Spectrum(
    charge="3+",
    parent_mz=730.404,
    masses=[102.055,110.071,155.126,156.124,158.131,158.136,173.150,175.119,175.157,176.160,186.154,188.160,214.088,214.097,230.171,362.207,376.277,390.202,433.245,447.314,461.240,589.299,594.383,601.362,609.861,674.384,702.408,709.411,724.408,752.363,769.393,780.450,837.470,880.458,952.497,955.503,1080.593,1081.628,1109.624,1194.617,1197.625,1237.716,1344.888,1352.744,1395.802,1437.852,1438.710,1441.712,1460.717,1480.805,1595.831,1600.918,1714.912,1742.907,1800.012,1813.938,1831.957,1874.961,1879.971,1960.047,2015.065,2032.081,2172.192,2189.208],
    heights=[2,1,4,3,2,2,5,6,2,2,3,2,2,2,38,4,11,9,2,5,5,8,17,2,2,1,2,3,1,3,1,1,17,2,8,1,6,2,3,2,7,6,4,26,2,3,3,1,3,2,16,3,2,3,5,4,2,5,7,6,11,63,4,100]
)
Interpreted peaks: 376.28 [y1], 447.31 [y2], 594.38 [y3], 709.41 [y4], 780.45 [y5], 837.47 [y6], 952.50 [y7], 880.46 [b5], 1237.72 [b6], 1352.74 [b7], 1480.81 [b9], 1595.83 [b10], 1742.91 [b11], 1813.94 [b12], 1714.91 [a11], 724.41 [p-H2O^3], 2189.21 [p], 230.17 [cleaved tag]
Plausible peptides:
1. C[+57.0215]AQYK[+229.1629]K[+229.1629]DGADFAK[+229.1629], 99%
Formula: C89[13C]12H160N21[15N]3O27S; Monoisotopic mass: 2188.1919 Da; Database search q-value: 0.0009; Neutral mass: 2188.190 Da; Order not shown by the fragments: C1-K5

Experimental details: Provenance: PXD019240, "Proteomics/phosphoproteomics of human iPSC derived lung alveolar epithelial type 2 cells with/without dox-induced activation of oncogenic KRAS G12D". The sample was obtained from Homo sapiens. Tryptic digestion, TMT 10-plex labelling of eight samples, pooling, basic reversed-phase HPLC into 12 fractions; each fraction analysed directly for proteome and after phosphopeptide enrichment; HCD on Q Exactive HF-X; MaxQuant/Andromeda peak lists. Experimental condition: strain: iPSC line with NKX2-1 GFP and SFTPC tdTomato reporters; material: iPSC-derived alveolar epithelial type 2 cells; genotype: doxycycline-inducible KRAS G12D in AAVS1; extract: whole proteome; tmt mix: doxycycline vs vehicle. The digesting enzyme was trypsin. Spectra from Q Exactive HF-X. The peak lists were processed by MaxQuant, which moves fragments of known charge to their 1+ m/z.